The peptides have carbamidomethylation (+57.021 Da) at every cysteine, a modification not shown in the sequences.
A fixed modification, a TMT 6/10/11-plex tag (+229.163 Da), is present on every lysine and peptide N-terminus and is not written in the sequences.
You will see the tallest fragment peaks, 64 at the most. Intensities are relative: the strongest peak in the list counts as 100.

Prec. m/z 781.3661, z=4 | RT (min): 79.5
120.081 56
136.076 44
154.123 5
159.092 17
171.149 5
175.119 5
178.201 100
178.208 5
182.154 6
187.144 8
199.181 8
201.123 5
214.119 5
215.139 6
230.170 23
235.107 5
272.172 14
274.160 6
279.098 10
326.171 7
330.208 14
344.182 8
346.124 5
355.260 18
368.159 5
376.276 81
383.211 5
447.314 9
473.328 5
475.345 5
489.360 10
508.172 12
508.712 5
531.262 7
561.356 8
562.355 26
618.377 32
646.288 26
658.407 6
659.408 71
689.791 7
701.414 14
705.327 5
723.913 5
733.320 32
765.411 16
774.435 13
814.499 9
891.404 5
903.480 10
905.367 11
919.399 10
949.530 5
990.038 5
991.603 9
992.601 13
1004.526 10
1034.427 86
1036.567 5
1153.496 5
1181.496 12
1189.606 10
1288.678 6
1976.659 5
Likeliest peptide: GEDDSWDFGTGAGFYVNATEDPWK (near certain, 99%)
Modifications: only the fixed ones
Monoisotopic mass: 3121.4347 Da
Matched intensity: 58%
Cleavages seen: 14 of 23
Precursor neutral mass: 3121.435 Da
Order not fixed by the main ion series: G1-D3, G9-Y15, N17-A18
Fragment assignments:
mz,ion
120.081,immonium F
136.076,immonium Y
159.092,immonium W
214.119,VN internal
230.170,whole tag
330.208,y3++
346.124,TED internal
368.159,GFY internal
376.276,y1
531.262,b3
562.355,y2
646.288,b4
659.408,y3
705.327,a5
733.320,b5
774.435,y4
891.404,a6
903.480,y5
919.399,b6
1004.526,y6
1034.427,b7
1153.496,a8
1181.496,b8
1189.606,y8
1288.678,y9

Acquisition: organism=Mus musculus. The sample: run type: fraction series; material: liver; genotype: Hlcs floxed; time: 24 h fasted; tmt mix: eGFP-injected control and iCre-injected Hlcs liver knockout; fraction: 13. The protein sample was treated with trypsin for digestion. Precursors were fragmented using HCD; instrument: Orbitrap Fusion Lumos.